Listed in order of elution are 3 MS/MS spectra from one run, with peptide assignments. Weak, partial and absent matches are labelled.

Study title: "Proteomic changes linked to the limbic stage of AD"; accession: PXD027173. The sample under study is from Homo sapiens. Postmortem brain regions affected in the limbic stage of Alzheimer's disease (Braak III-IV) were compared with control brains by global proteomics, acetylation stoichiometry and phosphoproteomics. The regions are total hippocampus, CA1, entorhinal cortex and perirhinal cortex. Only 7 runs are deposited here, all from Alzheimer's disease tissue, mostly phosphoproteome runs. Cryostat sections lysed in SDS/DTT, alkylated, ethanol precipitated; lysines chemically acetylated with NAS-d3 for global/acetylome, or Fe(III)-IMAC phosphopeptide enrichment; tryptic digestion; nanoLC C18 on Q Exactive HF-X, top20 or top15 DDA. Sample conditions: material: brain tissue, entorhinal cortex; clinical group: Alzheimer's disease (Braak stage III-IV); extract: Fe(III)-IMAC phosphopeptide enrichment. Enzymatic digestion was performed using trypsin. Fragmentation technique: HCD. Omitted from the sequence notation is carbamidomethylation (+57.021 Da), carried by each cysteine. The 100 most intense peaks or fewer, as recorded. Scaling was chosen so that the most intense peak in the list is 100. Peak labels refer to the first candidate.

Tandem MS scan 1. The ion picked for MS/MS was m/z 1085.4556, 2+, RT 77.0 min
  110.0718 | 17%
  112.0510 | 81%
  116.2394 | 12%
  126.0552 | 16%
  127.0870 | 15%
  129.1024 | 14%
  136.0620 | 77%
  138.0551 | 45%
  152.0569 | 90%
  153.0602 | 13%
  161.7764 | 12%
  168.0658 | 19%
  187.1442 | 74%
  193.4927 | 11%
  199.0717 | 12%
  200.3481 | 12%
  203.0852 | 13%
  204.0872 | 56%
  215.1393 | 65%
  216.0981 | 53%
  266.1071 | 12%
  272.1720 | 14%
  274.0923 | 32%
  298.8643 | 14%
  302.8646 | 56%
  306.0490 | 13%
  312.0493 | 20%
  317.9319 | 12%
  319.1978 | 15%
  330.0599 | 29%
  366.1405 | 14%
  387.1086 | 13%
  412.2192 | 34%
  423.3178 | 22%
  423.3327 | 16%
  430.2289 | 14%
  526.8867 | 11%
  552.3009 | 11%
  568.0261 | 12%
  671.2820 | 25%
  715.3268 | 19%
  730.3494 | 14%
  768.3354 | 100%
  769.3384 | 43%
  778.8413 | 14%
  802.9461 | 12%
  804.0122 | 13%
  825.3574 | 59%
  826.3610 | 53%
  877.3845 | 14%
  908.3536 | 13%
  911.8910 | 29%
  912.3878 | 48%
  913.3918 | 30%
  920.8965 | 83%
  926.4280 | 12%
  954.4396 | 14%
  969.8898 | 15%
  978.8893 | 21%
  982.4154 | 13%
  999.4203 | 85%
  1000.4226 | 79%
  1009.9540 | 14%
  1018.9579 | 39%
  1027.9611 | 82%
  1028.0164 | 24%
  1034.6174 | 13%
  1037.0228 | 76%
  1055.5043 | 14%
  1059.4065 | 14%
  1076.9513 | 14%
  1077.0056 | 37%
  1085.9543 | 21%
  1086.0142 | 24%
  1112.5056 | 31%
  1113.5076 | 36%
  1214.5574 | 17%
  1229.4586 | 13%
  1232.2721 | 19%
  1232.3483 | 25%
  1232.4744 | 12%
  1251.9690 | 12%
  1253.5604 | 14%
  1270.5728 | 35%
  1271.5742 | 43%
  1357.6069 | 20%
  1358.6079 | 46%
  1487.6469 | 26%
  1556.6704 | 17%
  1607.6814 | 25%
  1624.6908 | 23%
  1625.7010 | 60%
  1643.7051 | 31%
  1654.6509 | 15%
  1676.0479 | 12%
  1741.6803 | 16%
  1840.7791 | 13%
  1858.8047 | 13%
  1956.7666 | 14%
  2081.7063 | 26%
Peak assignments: 671.2820 = y6+; 768.3354 = y7+; 825.3574 = y8+; 912.3878 = y9+; 999.4203 = y10+; 1112.5056 = y11+; 1270.5728 = y13+; 1357.6069 = y14+; 215.1393 = b2+; 430.2289 = b4+; 412.2192 = b4-H2O+; 715.3268 = b7-H3PO4+; 187.1442 = a2+; 110.0718 = imm(H); 769.3384 = y7+ 13C; 826.3610 = y8+ 13C; 913.3918 = y9+ 13C; 1000.4226 = y10+ 13C; 1113.5076 = y11+ 13C; 1271.5742 = y13+ 13C
Match: TLSQS[Phospho]SESGTLSSGPPGHTME (low); alternatively TLSQSS[Phospho]ESGTLSSGPPGHTME (low)
The peaks do not settle the modification site.

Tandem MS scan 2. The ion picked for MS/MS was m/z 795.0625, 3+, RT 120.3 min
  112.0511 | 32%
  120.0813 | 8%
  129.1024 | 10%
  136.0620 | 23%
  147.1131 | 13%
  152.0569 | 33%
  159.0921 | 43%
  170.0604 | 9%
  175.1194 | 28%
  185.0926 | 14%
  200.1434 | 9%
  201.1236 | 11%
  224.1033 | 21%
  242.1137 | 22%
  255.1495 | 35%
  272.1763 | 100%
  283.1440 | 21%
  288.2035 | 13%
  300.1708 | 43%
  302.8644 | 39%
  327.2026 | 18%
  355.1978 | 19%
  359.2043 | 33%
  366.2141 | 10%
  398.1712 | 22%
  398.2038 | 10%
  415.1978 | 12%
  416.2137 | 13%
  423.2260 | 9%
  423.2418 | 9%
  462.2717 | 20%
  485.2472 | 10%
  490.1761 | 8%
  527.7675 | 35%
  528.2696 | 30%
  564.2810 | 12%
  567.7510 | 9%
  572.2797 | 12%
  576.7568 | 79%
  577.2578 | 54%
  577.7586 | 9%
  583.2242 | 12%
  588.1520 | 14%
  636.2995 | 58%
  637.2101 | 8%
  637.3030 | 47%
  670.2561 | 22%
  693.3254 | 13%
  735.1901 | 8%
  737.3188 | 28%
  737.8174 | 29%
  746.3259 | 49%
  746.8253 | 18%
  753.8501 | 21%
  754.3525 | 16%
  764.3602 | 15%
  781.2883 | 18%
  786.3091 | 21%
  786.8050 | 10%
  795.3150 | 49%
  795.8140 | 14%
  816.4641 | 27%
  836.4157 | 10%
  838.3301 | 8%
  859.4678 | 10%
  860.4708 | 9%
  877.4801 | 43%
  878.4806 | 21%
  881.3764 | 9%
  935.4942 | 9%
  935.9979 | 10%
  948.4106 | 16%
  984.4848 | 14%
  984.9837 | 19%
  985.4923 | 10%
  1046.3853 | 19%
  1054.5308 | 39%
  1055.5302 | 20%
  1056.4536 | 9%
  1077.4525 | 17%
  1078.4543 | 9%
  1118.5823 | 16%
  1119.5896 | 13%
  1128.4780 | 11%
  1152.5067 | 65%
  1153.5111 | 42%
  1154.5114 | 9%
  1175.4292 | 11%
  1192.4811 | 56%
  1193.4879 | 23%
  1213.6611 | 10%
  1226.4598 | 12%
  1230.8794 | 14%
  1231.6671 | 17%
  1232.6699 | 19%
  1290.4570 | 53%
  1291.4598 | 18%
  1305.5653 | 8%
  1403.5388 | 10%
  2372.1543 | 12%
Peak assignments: 175.1194 = y1+; 359.2043 = y3+; 583.2242 = y5+; 670.2561 = y6+; 1152.5067 = y11+; 576.7568 = y11++; 753.8501 = y15++; 984.4848 = y20++; 416.2137 = b5+; 877.4801 = b10+; 1118.5823 = b13+; 1231.6671 = b14+; 485.2472 = y5-H3PO4+; 572.2797 = y6-H3PO4+; 781.2883 = y7-NH3+; 1054.5308 = y11-H3PO4+; 527.7675 = y11-H3PO4++; 567.7510 = y11-H2O++; 935.4942 = y20-H3PO4++; 398.2038 = b5-H2O+; 859.4678 = b10-H2O+; 1213.6611 = b14-H2O+; 224.1033 = int GSP-H2O; 242.1137 = int GSP; 355.1978 = int GLPS; 462.2717 = int PPPGL; 528.2696 = y11-H3PO4++ 13C; 577.2578 = y11++ 13C; 577.7586 = y11++ 13C2; 754.3525 = y15++ 13C; 860.4708 = b10-H2O+ 13C; 878.4806 = b10+ 13C; 935.9979 = y20-H3PO4++ 13C; 984.9837 = y20++ 13C; 985.4923 = y20++ 13C2; 1055.5302 = y11-H3PO4+ 13C; 1119.5896 = b13+ 13C; 1153.5111 = y11+ 13C; 1154.5114 = y11+ 13C2; 1232.6699 = b14+ 13C
Match: LASGSPPPGLPSGLPSGLQSGS[Phospho]PSR (high)

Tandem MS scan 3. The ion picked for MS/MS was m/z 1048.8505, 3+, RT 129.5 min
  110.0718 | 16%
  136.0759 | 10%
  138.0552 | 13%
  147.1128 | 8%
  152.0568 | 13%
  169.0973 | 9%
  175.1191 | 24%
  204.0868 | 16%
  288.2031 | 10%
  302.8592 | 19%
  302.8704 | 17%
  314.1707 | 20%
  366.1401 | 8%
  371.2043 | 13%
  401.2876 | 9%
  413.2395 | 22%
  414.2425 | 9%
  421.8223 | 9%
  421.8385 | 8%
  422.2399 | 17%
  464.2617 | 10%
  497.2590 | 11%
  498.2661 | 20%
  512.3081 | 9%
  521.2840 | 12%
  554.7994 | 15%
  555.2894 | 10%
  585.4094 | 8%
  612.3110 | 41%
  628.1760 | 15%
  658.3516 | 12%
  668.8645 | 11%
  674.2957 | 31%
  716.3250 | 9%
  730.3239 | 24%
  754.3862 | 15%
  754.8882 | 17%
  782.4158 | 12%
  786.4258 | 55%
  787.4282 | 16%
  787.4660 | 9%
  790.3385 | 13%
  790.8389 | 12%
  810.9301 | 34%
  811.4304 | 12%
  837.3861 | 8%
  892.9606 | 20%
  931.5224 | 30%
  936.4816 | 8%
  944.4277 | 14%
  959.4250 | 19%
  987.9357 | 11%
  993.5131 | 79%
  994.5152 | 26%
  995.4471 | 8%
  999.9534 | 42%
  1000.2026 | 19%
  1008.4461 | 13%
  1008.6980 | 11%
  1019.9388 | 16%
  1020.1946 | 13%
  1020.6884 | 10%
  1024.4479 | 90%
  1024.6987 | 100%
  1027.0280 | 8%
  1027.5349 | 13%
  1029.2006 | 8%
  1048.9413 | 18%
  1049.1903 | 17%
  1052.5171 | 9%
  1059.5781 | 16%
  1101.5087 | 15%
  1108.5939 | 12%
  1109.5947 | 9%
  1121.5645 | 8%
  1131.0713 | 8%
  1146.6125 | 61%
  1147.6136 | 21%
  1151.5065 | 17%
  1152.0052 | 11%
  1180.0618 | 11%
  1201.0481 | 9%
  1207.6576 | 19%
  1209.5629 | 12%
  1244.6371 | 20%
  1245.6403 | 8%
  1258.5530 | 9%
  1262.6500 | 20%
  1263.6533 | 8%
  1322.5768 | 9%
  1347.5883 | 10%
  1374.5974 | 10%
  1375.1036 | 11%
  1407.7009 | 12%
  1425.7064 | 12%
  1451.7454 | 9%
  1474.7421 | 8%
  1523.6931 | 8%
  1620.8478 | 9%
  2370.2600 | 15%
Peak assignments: 175.1191 = y1+; 498.2661 = y4+; 555.2894 = y5+; 612.3110 = y6+; 782.4158 = y8+; 993.5131 = y10+; 497.2590 = y10++; 1523.6931 = y14+; 464.2617 = b4+; 521.2840 = b5+; 786.4258 = b8+; 1108.5939 = b11+; 554.7994 = b11++; 1207.6576 = b12+; 754.3862 = b16++; 1620.8478 = b17+; 810.9301 = b17++; 1262.6500 = y13-H3PO4+; 1425.7064 = y14-H3PO4+; 1027.0280 = b21-H3PO4++; 422.2399 = int PPQV; 110.0718 = imm(H); 136.0759 = imm(Y); 754.8882 = b16++ 13C; 787.4282 = b8+ 13C; 811.4304 = b17++ 13C; 994.5152 = y10+ 13C; 1027.5349 = b21-H3PO4++ 13C; 1109.5947 = b11+ 13C; 1263.6533 = y13-H3PO4+ 13C
Match: NLVHGPPAPPQVGADGLYSS[Phospho]LPNGLGGPPER as its M+1 isotope (medium); alternatively NLVHGPPAPPQVGADGLYS[Phospho]SLPNGLGGPPER as its M+1 isotope (very low)
The peaks do not settle the modification site.